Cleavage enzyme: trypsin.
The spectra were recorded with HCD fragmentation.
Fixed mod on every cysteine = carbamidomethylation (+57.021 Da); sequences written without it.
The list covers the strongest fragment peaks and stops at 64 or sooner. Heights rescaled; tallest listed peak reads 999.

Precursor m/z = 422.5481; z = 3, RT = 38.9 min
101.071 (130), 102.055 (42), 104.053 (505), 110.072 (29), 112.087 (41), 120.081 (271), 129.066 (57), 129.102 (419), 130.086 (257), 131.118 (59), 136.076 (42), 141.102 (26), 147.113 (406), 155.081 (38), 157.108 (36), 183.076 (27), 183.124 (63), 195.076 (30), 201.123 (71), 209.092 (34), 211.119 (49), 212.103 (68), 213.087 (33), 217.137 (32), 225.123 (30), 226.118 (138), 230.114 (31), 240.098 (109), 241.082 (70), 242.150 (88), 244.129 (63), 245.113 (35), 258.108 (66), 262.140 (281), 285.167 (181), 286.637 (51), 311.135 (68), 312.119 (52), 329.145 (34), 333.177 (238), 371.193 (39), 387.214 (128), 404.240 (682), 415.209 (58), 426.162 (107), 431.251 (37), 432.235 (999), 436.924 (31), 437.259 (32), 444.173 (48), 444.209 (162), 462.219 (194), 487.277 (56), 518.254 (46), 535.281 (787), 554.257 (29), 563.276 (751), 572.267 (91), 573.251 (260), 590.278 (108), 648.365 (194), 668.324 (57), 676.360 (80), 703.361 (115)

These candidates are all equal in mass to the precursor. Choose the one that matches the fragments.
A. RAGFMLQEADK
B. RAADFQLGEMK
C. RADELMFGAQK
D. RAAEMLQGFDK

The answer is A.

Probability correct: 0.99
Labelled peaks:
101.071  Imm-Q
102.055  Imm-E
104.053  Imm-M
112.087  Imm-R-NH3
120.081  Imm-F
129.066  internal AG
129.102  y1-H2O
130.086  y1-NH3
147.113  y1
211.119  b2-NH3
230.114  internal QE-CO
240.098  internal QE-H2O
242.150  internal LQ
244.129  y2-H2O
245.113  y2-NH3
258.108  internal QE
262.140  y2
285.167  b3
286.637  y5-H2O(2+)
311.135  internal QEA-H2O
329.145  internal QEA
333.177  y3
371.193  internal LQE
404.240  a4
415.209  b4-NH3
432.235  b4
444.173  internal QEAD
444.209  y4-H2O
462.219  y4
535.281  a5
563.276  b5
572.267  y5-H2O
573.251  y5-NH3
590.278  y5
648.365  a6
676.360  b6
703.361  y6